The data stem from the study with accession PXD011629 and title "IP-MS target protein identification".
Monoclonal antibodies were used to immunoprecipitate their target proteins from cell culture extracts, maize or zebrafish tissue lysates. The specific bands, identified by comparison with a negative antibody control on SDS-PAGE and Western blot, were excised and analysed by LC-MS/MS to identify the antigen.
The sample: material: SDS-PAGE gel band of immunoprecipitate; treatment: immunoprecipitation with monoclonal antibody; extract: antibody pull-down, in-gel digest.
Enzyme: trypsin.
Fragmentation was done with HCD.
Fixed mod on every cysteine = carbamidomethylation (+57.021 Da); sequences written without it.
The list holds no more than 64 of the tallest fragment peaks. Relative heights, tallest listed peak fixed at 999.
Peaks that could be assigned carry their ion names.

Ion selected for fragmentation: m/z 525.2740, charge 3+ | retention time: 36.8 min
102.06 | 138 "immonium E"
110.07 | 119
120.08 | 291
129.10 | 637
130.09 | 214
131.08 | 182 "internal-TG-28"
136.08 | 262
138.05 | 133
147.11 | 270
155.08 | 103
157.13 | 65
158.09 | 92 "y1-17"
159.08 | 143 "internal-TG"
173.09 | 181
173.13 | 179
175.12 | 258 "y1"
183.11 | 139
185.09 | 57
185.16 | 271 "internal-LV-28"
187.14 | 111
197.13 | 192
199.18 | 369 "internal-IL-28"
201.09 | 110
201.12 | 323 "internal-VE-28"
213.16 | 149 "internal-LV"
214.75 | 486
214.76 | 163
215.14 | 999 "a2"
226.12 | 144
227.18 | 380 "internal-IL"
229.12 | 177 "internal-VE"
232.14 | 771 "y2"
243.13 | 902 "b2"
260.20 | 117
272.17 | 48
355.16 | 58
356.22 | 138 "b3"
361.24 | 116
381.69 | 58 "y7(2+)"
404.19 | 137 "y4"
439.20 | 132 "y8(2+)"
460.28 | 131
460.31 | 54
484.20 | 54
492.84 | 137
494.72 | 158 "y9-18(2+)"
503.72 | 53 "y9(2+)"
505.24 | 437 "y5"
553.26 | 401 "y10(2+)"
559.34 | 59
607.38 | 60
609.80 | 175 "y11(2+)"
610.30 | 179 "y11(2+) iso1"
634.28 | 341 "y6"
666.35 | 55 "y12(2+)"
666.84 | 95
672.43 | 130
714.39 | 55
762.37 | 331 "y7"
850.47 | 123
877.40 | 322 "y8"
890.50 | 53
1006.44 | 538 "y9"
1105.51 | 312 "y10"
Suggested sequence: LEILVEDKETGDGR (confidence 99%)
Chemical formula: C66H112N18O26 | Monoisotopic mass: 1572.7995 Da | Precursor mass error: +0.4 ppm | Backbone bonds with an ion: 11 of 13 | Residues whose order the peaks leave open: L1-E2, G11-D12